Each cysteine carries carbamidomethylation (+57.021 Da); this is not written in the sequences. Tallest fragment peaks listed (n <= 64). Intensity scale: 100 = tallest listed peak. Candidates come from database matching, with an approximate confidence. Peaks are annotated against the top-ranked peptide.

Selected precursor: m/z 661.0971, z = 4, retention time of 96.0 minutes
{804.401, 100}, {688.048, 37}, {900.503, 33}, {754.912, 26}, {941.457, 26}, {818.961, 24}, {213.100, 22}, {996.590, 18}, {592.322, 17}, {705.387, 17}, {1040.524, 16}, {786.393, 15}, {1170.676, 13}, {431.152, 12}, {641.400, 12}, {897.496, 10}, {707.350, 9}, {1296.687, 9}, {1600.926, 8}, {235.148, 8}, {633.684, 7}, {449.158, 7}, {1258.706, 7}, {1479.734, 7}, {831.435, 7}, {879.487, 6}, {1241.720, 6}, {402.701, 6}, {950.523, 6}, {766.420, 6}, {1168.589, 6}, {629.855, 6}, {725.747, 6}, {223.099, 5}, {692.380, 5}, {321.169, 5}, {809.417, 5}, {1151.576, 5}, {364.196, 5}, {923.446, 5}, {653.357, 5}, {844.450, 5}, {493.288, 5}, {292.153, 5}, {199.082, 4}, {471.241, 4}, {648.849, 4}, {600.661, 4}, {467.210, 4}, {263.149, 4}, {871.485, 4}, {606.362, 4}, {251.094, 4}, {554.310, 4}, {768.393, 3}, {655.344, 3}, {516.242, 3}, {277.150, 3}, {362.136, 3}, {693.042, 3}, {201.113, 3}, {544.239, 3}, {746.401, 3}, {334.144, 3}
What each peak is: 321.169 y(3) +SSK; 592.322 y(6) +TGI; 707.350 y(7) +D; 804.401 y(8) +P; 402.701 y(8)^2; 941.457 y(9) +H; 471.241 y(9)^2; 1040.524 y(10) +V; 1168.589 y(11) +Q; 1296.687 y(12) +K; 648.849 y(12)^2; 705.387 y(13)^2 +L; 754.912 y(14)^2 +V; 818.961 y(15)^2 +K; 900.503 y(16)^2 +Y; 600.661 y(16)^3; 633.684 y(17)^3 +V; 688.048 y(18)^3 +Y; 725.747 y(19)^3 +I; 786.393 y(8)-18; 923.446 y(9)-18; 1151.576 y(11)-17; 746.401 y(14)-17^2; 362.136 b(3)-18; 449.158 b(4)-18; 277.150 int. IY
Best hit: ESYSIYVYKVLKQVHPDTGISSK
Probability: 99%
Mods: none
Elemental formula: C121H189N29O37
Calculated mass: 2640.3799 Da
Precursor mass error: -7.8 ppm
Matched intensity: 62%
Bonds covered: 15 of 22
Stretches of unproven order: E1-S4, T18-I20, S21-K23

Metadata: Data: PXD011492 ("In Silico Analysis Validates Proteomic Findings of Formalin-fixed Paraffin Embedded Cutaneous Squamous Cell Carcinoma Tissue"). Source organism: Homo sapiens. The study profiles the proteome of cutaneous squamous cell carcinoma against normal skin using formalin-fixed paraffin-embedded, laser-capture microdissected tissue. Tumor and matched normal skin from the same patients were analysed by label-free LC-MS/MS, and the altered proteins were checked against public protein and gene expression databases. Experimental condition: material: skin tissue, formalin-fixed paraffin-embedded, laser-capture microdissected; clinical group: cutaneous squamous cell carcinoma tumor. Protease for the digest: trypsin. MS used: LTQ Orbitrap.